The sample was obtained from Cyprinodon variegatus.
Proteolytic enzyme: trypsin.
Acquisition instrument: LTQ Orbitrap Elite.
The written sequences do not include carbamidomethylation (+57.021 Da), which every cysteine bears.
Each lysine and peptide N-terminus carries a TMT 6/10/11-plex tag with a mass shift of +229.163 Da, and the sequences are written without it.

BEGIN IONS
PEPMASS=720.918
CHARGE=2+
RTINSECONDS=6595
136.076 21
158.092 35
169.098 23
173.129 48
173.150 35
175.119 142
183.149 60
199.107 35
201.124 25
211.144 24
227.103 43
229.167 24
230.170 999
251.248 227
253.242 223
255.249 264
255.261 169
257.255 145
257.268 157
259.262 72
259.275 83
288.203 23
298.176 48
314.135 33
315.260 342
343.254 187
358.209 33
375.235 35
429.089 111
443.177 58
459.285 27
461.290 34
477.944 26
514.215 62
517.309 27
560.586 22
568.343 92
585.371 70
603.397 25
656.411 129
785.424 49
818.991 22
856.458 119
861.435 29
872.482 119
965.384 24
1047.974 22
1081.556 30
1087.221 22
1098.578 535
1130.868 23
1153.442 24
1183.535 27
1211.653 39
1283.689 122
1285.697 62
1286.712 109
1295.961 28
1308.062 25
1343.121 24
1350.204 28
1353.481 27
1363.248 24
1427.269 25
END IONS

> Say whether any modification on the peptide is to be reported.
Nope.

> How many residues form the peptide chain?
11 residues long.

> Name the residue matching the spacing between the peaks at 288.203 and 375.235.
The observed gap, 87.032, agrees with the residue mass of serine (S), 87.032.

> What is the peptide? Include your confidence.
IPESEAPISLR - high

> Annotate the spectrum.
* 175.12 = y1
* 288.20 = y2
* 375.24 = y3
* 585.37 = y5
* 656.41 = y6
* 872.48 = y8
* 1098.58 = y10
* 343.25 = b1
* 785.42 = b5
* 856.46 = b6
* 158.09 = y1-NH3
* 358.21 = y3-NH3
* 568.34 = y5-NH3
* 1081.56 = y10-NH3
* 315.26 = a1
* 298.18 = internal-PIS
* 314.14 = internal-PES
* 443.18 = internal-PESE
* 514.22 = internal-PESEA
* 230.17 = intact tag

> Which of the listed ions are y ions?
y1, y2, y3, y5, y6, y8 and y10.

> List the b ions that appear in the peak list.
b1, b5 and b6.